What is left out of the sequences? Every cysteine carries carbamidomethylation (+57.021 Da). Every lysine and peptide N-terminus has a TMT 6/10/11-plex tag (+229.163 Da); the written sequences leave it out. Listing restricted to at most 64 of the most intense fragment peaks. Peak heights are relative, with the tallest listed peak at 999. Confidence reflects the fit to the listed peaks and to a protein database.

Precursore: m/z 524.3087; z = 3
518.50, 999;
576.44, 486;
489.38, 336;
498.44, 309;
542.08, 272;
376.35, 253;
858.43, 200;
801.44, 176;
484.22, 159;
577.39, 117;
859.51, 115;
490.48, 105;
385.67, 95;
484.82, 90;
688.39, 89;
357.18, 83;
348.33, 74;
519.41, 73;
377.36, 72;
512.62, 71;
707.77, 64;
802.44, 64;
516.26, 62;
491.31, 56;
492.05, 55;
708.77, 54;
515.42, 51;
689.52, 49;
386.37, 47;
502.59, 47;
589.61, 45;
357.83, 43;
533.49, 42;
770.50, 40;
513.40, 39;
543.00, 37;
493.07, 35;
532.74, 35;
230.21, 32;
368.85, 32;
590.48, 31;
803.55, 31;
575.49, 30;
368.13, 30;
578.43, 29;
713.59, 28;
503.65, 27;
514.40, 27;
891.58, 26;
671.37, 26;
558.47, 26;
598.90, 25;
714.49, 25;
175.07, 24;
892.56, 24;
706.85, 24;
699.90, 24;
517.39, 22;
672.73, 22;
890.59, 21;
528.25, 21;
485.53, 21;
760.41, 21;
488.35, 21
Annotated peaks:
y1: 376.35
y2: 489.38
y3: 576.44
y4: 713.59
y4++: 357.18
y5: 770.50
y5++: 385.67
b4: 688.39
b5: 801.44
b6: 858.43
b7++: 498.44
b8++: 542.08
b4-NH3: 671.37
precursor-H2O+++: 518.50
y1 isotope: 377.36
y2 isotope: 490.48
y3 isotope: 577.39
b4 isotope: 689.52
b5 isotope: 802.44
b6 isotope: 859.51
Ranked matches:
- TNWGIGHSLK - very high
Calculated monoisotopic mass: 1569.9033 Da
Backbone bonds with an ion: 6 of 9
Protein's organism: Synechococcus elongatus
Stretches of unproven order: T1-G4

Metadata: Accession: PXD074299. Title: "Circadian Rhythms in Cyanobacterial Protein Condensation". Derived from Synechococcus elongatus PCC 7942 = FACHB-805. Sample conditions: strain: PCC 7942; time: dusk; extract: insoluble pellet fraction. Enzymatic digestion was performed using trypsin. Acquired on Orbitrap Fusion Lumos with CID. Fragment tolerance: 0.5 m/z.